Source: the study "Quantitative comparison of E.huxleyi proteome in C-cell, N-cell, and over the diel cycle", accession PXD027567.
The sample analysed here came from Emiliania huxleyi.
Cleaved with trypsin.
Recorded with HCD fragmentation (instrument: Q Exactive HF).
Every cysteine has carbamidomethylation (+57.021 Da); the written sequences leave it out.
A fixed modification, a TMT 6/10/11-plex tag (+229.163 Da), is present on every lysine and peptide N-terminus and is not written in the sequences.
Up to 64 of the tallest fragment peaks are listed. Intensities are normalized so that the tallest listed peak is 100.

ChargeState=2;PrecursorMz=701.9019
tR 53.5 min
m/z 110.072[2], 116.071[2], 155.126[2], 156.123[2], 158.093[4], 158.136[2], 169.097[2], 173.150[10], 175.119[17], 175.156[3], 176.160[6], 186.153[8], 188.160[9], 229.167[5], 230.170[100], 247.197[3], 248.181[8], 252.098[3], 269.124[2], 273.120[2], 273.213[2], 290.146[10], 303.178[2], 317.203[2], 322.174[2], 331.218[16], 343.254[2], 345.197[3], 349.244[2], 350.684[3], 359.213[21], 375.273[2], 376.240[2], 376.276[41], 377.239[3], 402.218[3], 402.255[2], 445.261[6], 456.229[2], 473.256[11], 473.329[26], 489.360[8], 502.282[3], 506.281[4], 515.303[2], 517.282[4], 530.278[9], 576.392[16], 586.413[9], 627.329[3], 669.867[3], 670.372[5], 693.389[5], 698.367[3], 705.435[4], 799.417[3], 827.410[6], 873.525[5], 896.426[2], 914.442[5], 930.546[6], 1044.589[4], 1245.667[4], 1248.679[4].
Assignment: ENGPAESLK
Reliability: high
Mods: only the fixed ones
Calculated mass: 1401.7869 Da
Error: +1.6 ppm
Explained intensity: 61%
Bond coverage: 8 of 8
Source protein: Enoyl reductase (ER) domain-containing protein (EHUX00137_LOCUS33175, A0A7S3T6S6)
Neutral mass: 1401.789 Da
Interpreted peaks: y(1) = 376.276; y(2) = 489.360; y(3) = 576.392; y(4) = 705.435; y(6) = 873.525; y(7) = 930.546; y(8) = 1044.589; b(1) = 359.213; b(2) = 473.256; b(3) = 530.278; b(4) = 627.329; b(5) = 698.367; b(6) = 827.410; b(7) = 914.442; b(2)-NH3 = 456.229; b(7)-H2O = 896.426; a(1) = 331.218; a(2) = 445.261; a(3) = 502.282; a(5) = 670.372; a(6) = 799.417; precursor-NH3++ = 693.389; int. NGP = 269.124; intact tag = 230.170